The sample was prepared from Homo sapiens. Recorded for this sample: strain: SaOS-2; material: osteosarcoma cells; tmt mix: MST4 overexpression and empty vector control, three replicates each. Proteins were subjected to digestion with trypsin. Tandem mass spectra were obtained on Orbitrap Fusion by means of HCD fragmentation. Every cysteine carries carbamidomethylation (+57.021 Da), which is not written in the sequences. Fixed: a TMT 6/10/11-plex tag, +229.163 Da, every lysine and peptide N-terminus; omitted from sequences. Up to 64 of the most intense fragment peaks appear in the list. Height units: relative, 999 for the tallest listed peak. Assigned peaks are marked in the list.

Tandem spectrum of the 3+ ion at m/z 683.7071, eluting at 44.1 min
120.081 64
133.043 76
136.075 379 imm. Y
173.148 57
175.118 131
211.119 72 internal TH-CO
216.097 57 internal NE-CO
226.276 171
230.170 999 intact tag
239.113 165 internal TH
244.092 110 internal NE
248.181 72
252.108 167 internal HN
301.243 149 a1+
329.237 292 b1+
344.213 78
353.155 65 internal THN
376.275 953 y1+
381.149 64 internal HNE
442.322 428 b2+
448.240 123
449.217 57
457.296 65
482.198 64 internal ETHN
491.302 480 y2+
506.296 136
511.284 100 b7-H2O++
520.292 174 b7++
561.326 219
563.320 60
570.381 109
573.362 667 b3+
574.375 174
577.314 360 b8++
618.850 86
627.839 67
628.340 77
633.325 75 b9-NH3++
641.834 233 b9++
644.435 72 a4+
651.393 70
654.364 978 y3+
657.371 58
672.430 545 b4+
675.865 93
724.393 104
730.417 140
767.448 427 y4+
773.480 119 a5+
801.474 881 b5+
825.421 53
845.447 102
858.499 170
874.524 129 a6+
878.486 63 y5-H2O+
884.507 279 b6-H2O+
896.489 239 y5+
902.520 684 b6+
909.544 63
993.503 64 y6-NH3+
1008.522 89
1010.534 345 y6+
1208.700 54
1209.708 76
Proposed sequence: VLMVETHNEIYDK
Match confidence: 99%
Runners-up: none close
Formula: C86[13C]8H151N19[15N]2O27S
Monoisotopic mass: 2048.1018 Da
Share of listed intensity explained: 79%
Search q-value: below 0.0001
Source protein: Transforming growth factor beta-1 proprotein (TGFB1, P01137)
Protein positions: 111-123
Protein's organism: Homo sapiens
Observed mass: 2048.099 Da
Stretches of unproven order: none